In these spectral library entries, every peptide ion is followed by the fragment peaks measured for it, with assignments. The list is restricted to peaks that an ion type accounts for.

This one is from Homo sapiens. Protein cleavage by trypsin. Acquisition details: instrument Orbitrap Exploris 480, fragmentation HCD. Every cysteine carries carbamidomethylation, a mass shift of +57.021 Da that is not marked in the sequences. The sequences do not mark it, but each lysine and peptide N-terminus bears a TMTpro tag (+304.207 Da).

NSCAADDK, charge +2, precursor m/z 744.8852
305.215 59 intact tag
391.262 13 a1
419.258 68 b1
451.320 100 y1
478.294 15 a2
506.290 28 b2
566.347 76 y2
638.325 27 a3
666.320 48 b3
681.374 36 y3
709.363 24 a4
736.372 10 precursor-NH3++
737.358 51 b4
752.411 37 y4
780.398 9 a5
808.395 32 b5
823.446 23 y5
923.421 55 b6
983.481 16 y6
1038.448 67 b7
1070.514 21 y7
How sure: secure

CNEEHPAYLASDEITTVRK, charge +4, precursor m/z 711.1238
110.071 100 H immonium
136.076 12 Y immonium
141.102 15 internal PA-CO
169.097 29 internal PA
235.119 5 internal HP
305.214 8 intact tag
332.160 21 internal PAY
451.320 7 y1
465.245 7 b1
487.719 28 b5++
536.246 6 b6++
571.764 14 b7++
575.859 9 y7++
579.288 10 b2
653.296 7 b8++
676.889 7 y9++
680.335 6 a3
708.331 25 b3
768.950 14 y11++
809.378 15 a4
837.373 63 b4
850.481 12 y12++
886.000 9 y13++
934.526 15 y14++
946.437 9 a5
974.432 15 b5
1352.770 7 y9
1423.807 8 y10
How sure: secure

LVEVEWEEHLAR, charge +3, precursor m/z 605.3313
110.071 66 H immonium
158.092 16 y1-NH3
159.092 84 W immonium
175.119 58 y1
305.215 52 intact tag
359.240 18 y3
390.304 26 a1
418.299 100 b1
496.300 34 y4
517.367 58 b2
618.415 15 a3
625.342 36 y5
646.409 98 b3
745.479 25 b4
754.384 37 y6
874.520 30 b5
940.464 32 y7
1069.508 19 y8
How sure: secure

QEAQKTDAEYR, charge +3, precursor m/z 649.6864
112.087 13 R-NH3 immonium
136.076 21 Y immonium
158.092 16 y1-NH3
175.119 68 y1
305.214 25 intact tag
321.156 18 y2-NH3
338.182 86 y2
433.273 23 b1
538.262 100 y4
562.316 24 b2
653.289 11 y5
705.397 14 b7++
How sure: secure

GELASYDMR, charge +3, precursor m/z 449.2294
112.087 5 R-NH3 immonium
136.076 27 Y immonium
158.092 13 y1-NH3
159.076 5 internal AS
175.119 33 y1
223.108 20 internal SY-CO
251.103 7 internal SY
289.133 9 y2-NH3
305.214 26 intact tag
306.159 87 y2
362.236 26 b1
366.129 7 internal SYD
404.160 4 y3-NH3
421.186 16 y3
463.283 28 a2
491.278 100 b2
576.367 11 a3
584.249 10 y4
604.362 36 b3
671.282 26 y5
675.399 7 b4
742.319 12 y6
How sure: secure